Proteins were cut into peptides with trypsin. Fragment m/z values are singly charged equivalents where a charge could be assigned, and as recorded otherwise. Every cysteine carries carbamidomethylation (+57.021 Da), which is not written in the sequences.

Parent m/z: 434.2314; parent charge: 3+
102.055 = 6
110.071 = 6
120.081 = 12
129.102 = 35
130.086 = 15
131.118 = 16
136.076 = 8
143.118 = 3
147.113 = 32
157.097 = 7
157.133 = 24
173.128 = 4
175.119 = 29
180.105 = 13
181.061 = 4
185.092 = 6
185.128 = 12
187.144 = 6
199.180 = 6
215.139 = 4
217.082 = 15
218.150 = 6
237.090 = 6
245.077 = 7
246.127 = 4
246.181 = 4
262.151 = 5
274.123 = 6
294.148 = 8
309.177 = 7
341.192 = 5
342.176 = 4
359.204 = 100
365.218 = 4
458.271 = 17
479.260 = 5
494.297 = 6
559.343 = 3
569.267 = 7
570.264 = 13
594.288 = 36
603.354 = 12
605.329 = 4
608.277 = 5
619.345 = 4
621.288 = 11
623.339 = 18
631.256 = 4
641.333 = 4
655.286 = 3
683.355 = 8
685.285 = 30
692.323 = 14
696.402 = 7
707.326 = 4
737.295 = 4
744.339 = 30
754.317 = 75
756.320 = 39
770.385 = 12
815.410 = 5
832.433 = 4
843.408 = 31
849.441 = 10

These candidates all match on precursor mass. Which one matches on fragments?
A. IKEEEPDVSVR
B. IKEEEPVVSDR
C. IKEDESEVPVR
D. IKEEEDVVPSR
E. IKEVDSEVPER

Option: D; peptide: IKEEEDVVPSR.

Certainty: high, 99%
Marked peaks: 102.055 = E immonium | 175.119 = y1 | 180.105 = y3++ | 262.151 = y2 | 341.192 = y3-H2O | 342.176 = y3-NH3 | 359.204 = y3 | 458.271 = y4 | 744.339 = b6 | 815.410 = a7 | 843.408 = b7